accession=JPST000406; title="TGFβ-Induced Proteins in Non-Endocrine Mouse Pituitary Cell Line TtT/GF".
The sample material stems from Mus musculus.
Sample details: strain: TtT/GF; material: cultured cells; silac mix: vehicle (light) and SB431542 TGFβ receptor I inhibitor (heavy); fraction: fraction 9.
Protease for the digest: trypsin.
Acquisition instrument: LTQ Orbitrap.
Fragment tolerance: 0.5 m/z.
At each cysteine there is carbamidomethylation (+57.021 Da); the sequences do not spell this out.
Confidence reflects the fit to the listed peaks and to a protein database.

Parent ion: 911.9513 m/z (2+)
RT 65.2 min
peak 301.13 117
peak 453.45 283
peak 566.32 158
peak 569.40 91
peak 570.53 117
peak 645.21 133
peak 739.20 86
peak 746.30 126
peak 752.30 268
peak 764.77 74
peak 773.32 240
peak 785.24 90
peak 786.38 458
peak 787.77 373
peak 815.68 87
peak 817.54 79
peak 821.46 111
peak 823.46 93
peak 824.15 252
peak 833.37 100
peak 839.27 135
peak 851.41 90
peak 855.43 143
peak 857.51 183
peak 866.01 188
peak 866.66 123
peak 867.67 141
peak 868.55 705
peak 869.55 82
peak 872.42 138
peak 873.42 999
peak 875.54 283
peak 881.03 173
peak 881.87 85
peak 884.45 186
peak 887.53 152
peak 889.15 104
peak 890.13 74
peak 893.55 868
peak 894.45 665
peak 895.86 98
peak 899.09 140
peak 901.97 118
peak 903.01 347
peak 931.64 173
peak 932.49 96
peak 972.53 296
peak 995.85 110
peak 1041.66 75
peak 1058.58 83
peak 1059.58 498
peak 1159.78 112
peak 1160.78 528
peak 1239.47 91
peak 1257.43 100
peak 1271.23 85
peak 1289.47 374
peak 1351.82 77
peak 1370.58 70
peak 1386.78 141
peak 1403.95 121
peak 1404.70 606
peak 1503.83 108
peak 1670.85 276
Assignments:
566.32: y4
786.38: y6 +GY
873.42: y7 +S
972.53: y8 +V
1059.58: y9 +S
1160.78: y10 +T
1289.47: y11 +E
1404.70: y12 +D
1503.83: y13 +V
752.30: y13^2+
787.77: y14^2+ +A
851.41: b8
1257.43: b12
1370.58: b13 +I
1670.85: b15 +YH
855.43: y7-H2O
1041.66: y9-H2O
746.30: b7-H2O
833.37: b8-H2O
1239.47: b12-H2O
645.21: b6-H2O or y11^2+
903.01: prec-H2O^2+
Peptide: TFAVDETSVSGYIYHK[+6.0201] (near certain)
Monoisotopic mass: 1821.8881 Da
Precursor mass error: -0.0 ppm
Backbone bonds with an ion: 12 of 15
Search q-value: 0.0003
Protein's organism: Mus musculus